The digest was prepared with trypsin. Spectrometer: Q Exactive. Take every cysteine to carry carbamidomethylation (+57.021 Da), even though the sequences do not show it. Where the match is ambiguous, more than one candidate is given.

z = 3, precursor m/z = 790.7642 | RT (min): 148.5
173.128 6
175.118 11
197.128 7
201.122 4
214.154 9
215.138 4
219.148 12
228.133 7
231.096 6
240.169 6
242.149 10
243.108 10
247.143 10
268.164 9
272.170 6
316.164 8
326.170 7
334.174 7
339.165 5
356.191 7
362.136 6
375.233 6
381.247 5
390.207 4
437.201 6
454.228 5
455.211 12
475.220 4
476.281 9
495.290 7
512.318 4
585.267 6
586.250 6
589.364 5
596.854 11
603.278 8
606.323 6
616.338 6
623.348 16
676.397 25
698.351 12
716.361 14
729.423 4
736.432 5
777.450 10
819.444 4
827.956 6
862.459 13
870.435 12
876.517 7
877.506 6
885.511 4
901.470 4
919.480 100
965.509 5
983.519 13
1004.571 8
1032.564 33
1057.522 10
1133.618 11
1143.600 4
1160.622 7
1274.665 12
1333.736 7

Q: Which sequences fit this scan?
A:
1. QLTEMLPGILNQLGADSLTSLR	very strong, 99%

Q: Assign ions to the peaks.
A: int(SL-CO) 173.13, y1 175.12, int(LT-H2O) 197.13, int(SL) 201.12, a2 214.15, int(LT) 215.14, int(LN) 228.13, int(TE) 231.10, b2 242.15, int(NQ) 243.11, int(LPG) 268.16, b3-NH3 326.17, int(LNQ) 356.19, int(TEM) 362.14, y3 375.23, int(LPGI) 381.25, b4-H2O 454.23, b4-NH3 455.21, int(LTEM) 475.22, y4 476.28, int(PGILN) 495.29, b5-H2O 585.27, b5-NH3 586.25, y5 589.36, b5 603.28, int(PGILNQ) 623.35, y6 676.40, b6-H2O 698.35, b6 716.36, y16-NH3++ 819.44, y16++ 827.96, y8 862.46, b8 870.44, y9-H2O 901.47, y9 919.48, b9-H2O 965.51, b9 983.52, y10 1032.56, y11-NH3 1143.60, y11 1160.62, y12 1274.67

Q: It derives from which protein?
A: Transcription factor BTF3 (BTF3, A0A671VZR6), residues 141 to 162; number of other genes with the same peptide: 1.

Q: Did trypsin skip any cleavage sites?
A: Zero missed sites.